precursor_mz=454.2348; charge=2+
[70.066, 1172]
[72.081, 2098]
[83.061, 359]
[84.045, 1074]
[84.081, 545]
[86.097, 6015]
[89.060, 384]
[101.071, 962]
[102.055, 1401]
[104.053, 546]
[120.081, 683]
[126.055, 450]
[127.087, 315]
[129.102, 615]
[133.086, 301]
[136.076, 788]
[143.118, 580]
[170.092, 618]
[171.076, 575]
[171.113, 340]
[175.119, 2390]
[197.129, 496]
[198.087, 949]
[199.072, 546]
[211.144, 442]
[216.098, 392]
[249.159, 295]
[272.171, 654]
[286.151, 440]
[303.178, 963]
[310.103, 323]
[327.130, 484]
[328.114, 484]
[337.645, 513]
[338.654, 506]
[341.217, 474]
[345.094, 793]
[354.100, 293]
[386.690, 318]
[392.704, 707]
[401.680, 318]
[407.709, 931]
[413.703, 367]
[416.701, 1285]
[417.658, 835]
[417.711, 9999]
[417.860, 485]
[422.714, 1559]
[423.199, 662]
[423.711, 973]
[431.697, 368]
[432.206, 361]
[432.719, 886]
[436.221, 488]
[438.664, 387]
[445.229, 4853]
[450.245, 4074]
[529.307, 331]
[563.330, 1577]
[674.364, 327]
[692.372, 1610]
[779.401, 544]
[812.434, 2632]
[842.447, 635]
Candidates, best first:
1. QSEIFQR - firm, 99%
Elemental formula: C39H62N12O13
Theoretical neutral mass: 906.4559 Da
Precursor error: -1.0 ppm
Explained intensity: 43%
Backbone bonds with an ion: 6 of 6
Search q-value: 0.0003
From protein: 1-phosphatidylinositol 4,5-bisphosphate phosphodiesterase eta-2 (Plch2, A2AP18)
Location: 178-184
Organism: Mus musculus
Precursor neutral mass: 906.455 Da
Residues whose order the peaks leave open: none
Peak annotations: y1 (175.119); y2 (303.178); y3 (450.245); y4 (563.330); y5 (692.372); y6 (779.401); b2 (216.098); y2-17 (286.151); y5-18 (674.364); b2-18 (198.087); b2-17 (199.072); b3-18 (327.130); b3-17 (328.114); a1 (101.071); precursor-18^2+ (445.229); imm. E-18 (84.045); imm. L/I (86.097); imm. E (102.055); imm. F (120.081)

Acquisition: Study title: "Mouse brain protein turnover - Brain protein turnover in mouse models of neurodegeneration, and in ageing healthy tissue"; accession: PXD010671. Taxonomy: Mus musculus. The study combines metabolic labelling of live mice with heavy lysine (K6) and proteomic profiling to measure protein turnover and abundance in brain and spinal cord. Mouse models of neurodegeneration (TgCRND8, App NL-F knockin, SOD1-G93A) at presymptomatic and symptomatic ages are compared with age-matched wild-type mice, and ageing wild-type mice are also compared. Proteolytic enzyme: trypsin. Instrument: Q Exactive; fragmentation: HCD.